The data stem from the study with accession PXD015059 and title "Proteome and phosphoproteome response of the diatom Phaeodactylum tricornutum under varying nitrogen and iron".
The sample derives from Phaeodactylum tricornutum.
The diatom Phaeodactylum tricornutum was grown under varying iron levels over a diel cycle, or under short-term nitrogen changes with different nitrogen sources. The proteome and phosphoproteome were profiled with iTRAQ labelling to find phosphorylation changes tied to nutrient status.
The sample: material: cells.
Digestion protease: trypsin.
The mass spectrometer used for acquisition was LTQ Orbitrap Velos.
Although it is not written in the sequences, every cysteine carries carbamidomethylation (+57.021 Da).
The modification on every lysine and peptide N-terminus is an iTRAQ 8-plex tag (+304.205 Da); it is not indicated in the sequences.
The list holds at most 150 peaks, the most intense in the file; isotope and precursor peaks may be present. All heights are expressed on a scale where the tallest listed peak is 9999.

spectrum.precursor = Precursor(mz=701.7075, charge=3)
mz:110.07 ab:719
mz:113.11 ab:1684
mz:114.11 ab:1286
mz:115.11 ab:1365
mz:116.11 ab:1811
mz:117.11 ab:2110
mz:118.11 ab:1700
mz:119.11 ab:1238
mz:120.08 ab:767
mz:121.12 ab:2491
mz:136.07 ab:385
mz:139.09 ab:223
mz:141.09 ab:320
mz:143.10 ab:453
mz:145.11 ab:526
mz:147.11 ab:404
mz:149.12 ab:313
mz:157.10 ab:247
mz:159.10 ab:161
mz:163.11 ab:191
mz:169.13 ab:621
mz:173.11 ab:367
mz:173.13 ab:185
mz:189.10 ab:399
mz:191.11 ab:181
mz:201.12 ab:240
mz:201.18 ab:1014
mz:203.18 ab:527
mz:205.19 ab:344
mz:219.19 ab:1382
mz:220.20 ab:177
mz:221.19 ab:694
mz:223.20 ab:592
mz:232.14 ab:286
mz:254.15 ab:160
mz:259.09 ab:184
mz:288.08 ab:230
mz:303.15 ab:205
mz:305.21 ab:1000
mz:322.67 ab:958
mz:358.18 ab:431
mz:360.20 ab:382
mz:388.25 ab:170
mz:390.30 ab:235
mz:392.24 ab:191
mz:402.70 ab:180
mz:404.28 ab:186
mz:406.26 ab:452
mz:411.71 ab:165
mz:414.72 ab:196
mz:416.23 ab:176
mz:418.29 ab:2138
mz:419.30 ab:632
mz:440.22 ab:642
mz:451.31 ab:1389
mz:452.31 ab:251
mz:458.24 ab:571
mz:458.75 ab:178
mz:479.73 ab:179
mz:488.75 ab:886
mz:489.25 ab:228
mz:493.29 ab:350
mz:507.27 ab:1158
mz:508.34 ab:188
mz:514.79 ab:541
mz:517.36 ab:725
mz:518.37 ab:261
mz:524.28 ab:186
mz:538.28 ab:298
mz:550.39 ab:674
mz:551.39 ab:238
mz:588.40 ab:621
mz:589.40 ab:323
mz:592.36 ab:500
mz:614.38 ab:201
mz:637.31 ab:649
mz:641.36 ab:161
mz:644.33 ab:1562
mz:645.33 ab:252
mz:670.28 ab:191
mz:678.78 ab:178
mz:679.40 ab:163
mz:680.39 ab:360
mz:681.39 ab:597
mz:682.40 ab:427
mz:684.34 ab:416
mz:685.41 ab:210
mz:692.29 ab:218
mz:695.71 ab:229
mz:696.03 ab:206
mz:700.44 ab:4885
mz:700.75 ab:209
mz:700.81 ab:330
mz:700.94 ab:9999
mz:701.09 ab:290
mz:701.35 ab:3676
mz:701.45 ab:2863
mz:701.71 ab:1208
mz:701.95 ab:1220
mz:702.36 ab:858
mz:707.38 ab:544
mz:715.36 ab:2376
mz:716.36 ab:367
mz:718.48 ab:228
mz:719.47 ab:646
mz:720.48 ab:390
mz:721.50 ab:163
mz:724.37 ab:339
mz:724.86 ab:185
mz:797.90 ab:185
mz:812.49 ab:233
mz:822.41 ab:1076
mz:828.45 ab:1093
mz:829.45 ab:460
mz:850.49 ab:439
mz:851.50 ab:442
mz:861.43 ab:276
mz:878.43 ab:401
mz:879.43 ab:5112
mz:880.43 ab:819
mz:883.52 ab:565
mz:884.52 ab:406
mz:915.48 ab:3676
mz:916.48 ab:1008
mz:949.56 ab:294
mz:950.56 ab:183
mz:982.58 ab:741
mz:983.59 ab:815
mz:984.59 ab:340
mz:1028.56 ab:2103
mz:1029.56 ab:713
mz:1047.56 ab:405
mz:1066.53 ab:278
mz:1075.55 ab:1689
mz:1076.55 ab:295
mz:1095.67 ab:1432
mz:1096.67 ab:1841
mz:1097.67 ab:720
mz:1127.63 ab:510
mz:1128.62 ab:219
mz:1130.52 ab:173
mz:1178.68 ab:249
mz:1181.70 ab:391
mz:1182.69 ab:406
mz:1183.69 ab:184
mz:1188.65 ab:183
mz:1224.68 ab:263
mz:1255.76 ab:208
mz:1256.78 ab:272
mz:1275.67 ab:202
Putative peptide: TSVDDGPVLSLAHFQGR
Est. probability: 0.99
Lower-ranked matches: none found
PTMs: only the fixed ones | Elemental formula: C85[13C]7H147N26[15N]O29 | Bond coverage: 15 of 16 | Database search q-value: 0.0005 | Source protein: DNA damage-binding protein 1 (PHATRDRAFT_17408, B7FP73) | Position in protein: 1031-1047 | Organism: Phaeodactylum tricornutum | Measured neutral mass: 2102.101 Da
Peaks accounted for: 879.43 is b6, 915.48 is y8, 121.12 is reporter ion, 715.36 is y6, 117.11 is reporter ion, 1028.56 is y9, 116.11 is reporter ion, 118.11 is reporter ion, 1075.55 is b8, 113.11 is reporter ion, 644.33 is y5, 115.11 is reporter ion, 114.11 is reporter ion, 119.11 is reporter ion, 701.71 is parent^3, 507.27 is y4, 828.45 is y7, 822.41 is b5, 916.48 is y8 iso1, 322.67 is y5^2, 880.43 is b6 iso1, 110.07 is imm. H, 1029.56 is y9 iso1, 458.24 is y8^2, 707.38 is b4, 514.79 is y9^2, 1127.63 is y10, 592.36 is b3, 829.45 is y7 iso1, 406.26 is b1, 358.18 is y6^2, 1047.56 is a8, 360.20 is y3, 716.36 is y6 iso1, 493.29 is b2, 1076.55 is b8 iso1, 232.14 is y2, 861.43 is b6-H2O, 1224.68 is y11, 645.33 is y5 iso1, 201.12 is internal LS, 288.08 is internal DDG, 695.71 is parent-H2O^3, 1128.62 is y10 iso1, 696.03 is parent-H2O^3 iso1, 1275.67 is b10, 414.72 is y7^2, 173.13 is internal LS-CO, 1188.65 is b9, 641.36 is y12^2, 254.15 is internal GPV